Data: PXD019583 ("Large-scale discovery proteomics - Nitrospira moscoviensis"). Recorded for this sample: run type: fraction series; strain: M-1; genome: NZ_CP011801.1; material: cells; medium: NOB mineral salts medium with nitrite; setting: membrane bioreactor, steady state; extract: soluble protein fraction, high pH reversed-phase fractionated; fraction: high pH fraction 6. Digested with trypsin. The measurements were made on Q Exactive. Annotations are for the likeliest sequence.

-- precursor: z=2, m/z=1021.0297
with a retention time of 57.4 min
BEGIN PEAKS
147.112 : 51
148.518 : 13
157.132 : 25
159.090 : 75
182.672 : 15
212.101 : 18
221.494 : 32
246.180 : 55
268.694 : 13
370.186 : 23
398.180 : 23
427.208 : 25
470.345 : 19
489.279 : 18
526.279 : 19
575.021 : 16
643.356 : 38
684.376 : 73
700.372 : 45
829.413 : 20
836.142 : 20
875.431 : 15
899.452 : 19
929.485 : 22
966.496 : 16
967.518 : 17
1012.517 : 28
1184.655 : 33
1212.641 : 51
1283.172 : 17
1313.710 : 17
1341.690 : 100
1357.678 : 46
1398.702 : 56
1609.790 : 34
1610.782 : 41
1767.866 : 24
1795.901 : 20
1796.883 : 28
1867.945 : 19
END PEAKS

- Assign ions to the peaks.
  - y1, 147.112
- y2, 246.180
- y4, 489.279
- y6, 643.356
- y7, 700.372
- y8, 829.413
- y13, 1357.678
- b6, 684.376
- b9, 966.496
- b11, 1212.641
- b12, 1341.690
- b13, 1398.702
- b16, 1609.790
- a2, 157.132
- prec-17(2+), 1012.517
- int(GPG), 212.101
- int(PGGW), 398.180
- imm. W, 159.090
- b16 M+1, 1610.782

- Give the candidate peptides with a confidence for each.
  #1 AIQNTRPGQFVEGPGGWVK - 0.99

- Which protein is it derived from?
  DUF1318 domain-containing protein (NITMOv2_1007, A0A0K2G9B1), residues 91 to 109.

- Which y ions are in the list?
  y1, y2, y4, y6, y7, y8 and y13.

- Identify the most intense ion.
  That's b12 at m/z 1341.690, in other words the first 12 residues (AIQNTRPGQFVE), charge 1+.

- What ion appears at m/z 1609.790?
  m/z 1609.790: b16, the first 16 residues (AIQNTRPGQFVEGPGG), charge 1+.